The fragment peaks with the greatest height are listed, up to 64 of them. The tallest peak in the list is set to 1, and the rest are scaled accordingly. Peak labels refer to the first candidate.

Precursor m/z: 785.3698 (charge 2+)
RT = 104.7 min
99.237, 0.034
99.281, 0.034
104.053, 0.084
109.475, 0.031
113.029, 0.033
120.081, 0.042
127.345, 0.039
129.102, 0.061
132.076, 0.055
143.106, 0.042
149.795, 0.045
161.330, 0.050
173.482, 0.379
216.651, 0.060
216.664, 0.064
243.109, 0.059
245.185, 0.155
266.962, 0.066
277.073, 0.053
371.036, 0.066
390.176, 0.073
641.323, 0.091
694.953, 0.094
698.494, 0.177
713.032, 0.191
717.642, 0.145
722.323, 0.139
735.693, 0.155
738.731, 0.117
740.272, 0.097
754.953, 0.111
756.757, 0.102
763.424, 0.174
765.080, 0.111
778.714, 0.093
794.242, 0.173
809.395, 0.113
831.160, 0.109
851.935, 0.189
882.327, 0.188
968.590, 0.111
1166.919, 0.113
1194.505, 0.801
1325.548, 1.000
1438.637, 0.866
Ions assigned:
245.19 → y2 +IL
243.11 → b2 +NQ
390.18 → b3 +F
882.33 → b7
1194.51 → b10 +LQA
1325.55 → b11 +M
1438.64 → b12 +I
104.05 → imm(M)
120.08 → imm(F)
Best match: NQFDTEM(ox)LQAMIL
Match probability: 99%
Runners-up: none close
Calculated monoisotopic mass: 1568.7215 Da; Stretches of unproven order: N1-Q2, D4-M7, L8-A10

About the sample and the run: The analysed material came from Homo sapiens. The sample: run type: fraction series; strain: SK-N-MC expressing HLA-A*02:01; material: cells; health: Ewing sarcoma; treatment: untreated; extract: HLA class I peptides (bb7.2 immunoprecipitation); fraction: 9. Protease digestion: not performed. For these measurements the instrument was Orbitrap Fusion.